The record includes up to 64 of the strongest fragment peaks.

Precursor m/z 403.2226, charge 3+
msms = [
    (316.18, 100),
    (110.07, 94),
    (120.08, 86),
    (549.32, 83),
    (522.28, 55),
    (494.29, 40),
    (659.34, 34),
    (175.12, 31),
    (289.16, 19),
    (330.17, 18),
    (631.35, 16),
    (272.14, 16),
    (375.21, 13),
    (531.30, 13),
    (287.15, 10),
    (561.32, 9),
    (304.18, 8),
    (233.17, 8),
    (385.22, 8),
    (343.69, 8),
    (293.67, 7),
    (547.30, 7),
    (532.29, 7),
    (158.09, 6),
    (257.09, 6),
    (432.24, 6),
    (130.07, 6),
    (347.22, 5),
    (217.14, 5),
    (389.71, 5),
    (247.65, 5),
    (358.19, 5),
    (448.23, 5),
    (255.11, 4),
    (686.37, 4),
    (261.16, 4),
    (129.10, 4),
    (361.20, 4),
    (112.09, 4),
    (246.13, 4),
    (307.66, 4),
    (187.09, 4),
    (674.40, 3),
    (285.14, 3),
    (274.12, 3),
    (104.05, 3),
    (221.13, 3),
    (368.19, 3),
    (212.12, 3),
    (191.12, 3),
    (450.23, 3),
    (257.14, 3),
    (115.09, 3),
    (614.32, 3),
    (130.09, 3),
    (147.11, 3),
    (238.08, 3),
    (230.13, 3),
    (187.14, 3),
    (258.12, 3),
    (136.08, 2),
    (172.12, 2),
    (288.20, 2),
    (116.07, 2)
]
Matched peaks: [(175.12, "y1 +R"), (289.16, "y2 +N"), (549.32, "y4 +FL"), (686.37, "y5 +H"), (343.69, "y5^2"), (304.18, "b2 +FR"), (375.21, "b3 +A"), (522.28, "b4 +F"), (659.34, "b5 +H"), (330.17, "b5^2"), (158.09, "y1-NH3"), (272.14, "y2-NH3"), (385.22, "y3-NH3"), (531.30, "y4-H2O"), (532.29, "y4-NH3"), (287.15, "b2-NH3"), (358.19, "b3-NH3"), (347.22, "a3"), (494.29, "a4"), (631.35, "a5"), (233.17, "internal FL-CO"), (257.14, "internal FH-CO"), (261.16, "internal FL"), (285.14, "internal FH"), (110.07, "Imm-H"), (112.09, "Imm-R-NH3"), (120.08, "Imm-F")]
ID: FRAFHFLNR 0.99
Molecular formula: C58H82N18O11; Theoretical neutral mass: 1206.6410 Da; Mass error: +4.1 ppm; From protein: Scavenger receptor cysteine-rich domain-containing protein DMBT1 (DMBT1, Q9UGM3); Position in protein: 2344-2352; Organism: Homo sapiens; Measured neutral mass: 1206.646 Da

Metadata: Organism(s): Homo sapiens. Sample conditions: material: stimulated saliva; extract: LysC and trypsin digest; method: nano-LC C18 reversed phase, Q Exactive HF, top12 DDA HCD. Digestion was done with trypsin. Method used for fragmentation: HCD.